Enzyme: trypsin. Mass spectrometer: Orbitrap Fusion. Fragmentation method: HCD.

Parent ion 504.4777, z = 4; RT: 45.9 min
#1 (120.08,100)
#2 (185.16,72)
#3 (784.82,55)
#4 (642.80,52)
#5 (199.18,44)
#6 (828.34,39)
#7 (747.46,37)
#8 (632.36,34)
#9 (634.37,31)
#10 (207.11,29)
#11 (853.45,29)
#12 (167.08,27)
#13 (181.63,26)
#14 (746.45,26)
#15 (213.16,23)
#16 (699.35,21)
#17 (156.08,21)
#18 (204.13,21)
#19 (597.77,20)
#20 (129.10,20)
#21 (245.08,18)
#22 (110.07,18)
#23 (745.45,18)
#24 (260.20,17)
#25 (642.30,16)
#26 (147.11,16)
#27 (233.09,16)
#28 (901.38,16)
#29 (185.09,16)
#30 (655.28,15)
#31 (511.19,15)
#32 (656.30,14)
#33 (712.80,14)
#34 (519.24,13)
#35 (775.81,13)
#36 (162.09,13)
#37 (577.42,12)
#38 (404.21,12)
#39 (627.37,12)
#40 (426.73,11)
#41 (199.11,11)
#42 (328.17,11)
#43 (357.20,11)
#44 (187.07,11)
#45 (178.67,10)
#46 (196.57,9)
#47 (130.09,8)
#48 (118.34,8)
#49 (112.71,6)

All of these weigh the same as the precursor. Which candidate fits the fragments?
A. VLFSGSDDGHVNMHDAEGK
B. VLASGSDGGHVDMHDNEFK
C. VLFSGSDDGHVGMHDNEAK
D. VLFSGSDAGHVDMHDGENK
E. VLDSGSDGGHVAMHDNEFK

A
Series b and y, matched ions: 12 for A, 2 for B, 8 for C, 6 for D and 3 for E.

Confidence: 99%
Labelled peaks: 110.07 imm H | 120.08 imm F | 129.10 y1-H2O | 130.09 y1-NH3 | 147.11 y1 | 185.16 a2 | 187.07 internal-DA | 204.13 y2 | 213.16 b2 | 404.21 y4 | 519.24 y5 | 597.77 y11 2+ | 655.28 y12 2+ | 656.30 y6 | 712.80 y13 2+ | 775.81 y15-H2O 2+ | 784.82 y15 2+ | 828.34 y16 2+ | 901.38 y8